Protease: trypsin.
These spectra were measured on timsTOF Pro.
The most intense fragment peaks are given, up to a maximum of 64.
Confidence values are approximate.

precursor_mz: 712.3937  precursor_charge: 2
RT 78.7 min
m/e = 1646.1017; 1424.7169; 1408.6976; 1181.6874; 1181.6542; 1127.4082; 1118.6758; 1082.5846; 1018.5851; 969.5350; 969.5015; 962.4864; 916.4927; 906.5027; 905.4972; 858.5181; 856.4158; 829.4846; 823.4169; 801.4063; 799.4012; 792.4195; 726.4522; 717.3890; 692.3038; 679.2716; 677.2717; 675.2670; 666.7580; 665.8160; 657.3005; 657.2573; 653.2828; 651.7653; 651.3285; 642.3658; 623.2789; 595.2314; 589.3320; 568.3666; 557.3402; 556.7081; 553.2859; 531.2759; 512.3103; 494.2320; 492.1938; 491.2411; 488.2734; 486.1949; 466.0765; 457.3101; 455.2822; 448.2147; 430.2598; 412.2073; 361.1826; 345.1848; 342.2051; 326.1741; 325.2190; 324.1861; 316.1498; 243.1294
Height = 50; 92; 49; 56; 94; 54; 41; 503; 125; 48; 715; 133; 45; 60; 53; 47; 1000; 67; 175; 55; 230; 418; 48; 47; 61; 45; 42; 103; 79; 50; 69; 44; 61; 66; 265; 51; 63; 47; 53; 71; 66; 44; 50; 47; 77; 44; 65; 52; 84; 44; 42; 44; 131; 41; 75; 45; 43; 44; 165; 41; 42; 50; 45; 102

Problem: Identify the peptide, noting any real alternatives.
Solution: EIVLLGFGTM(+15.99)ISK
Conf.: 99%

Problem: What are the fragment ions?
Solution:
243.13 b2
324.19 b3-H2O
342.21 b3
430.26 y4-CH4SO
455.28 b4
568.37 b5
792.42 y8-CH4SO
799.40 y7
829.48 b8
856.42 y8
905.50 y9-CH4SO
906.50 y9-CH4SO isotope
969.50 y9
1018.59 y10-CH4SO
1082.58 y10
1181.65 y11